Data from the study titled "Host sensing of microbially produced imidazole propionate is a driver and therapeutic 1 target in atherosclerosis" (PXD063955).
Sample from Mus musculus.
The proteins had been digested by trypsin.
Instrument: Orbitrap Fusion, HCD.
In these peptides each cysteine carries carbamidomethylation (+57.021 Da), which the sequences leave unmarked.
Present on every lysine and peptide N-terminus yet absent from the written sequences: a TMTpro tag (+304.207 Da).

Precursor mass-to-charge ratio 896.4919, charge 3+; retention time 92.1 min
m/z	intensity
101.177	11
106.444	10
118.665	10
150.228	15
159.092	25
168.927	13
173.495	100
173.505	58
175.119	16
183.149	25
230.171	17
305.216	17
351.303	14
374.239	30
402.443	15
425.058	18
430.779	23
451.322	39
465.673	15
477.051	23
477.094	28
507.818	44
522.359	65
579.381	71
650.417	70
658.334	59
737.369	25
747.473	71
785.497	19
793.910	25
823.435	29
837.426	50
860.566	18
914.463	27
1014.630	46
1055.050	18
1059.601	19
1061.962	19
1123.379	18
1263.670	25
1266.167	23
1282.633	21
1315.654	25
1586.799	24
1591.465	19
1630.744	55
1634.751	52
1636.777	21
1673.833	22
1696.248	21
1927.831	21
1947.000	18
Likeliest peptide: AENQRPAEDSALSPGPLAGAK
Estimated confidence: strong
Alternative assignments: n/a
Formula: C103[13C]14H193N29[15N]4O38 | Theoretical neutral mass: 2686.4535 Da | Share of listed intensity explained: 42% | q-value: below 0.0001 | Source protein: Leucine-rich repeat flightless-interacting protein 1 (Lrrfip1, Q3UZ39) | Protein's organism: Mus musculus | Observed mass: 2686.454 Da | Residues the ladder does not order: A1-D9, S10-A11, P14-G15, P16-L17
Fragment annotation: 451.322 = y1, 522.359 = y2, 579.381 = y3, 650.417 = y4, 430.779 = y6^2, 1014.630 = y8, 507.818 = y8^2, 1315.654 = b9, 658.334 = b9^2, 737.369 = b11^2, 1586.799 = b12, 793.910 = b12^2, 1673.833 = b13, 837.426 = b13^2, 914.463 = b15^2, 1055.050 = b18^2, 305.216 = cleaved tag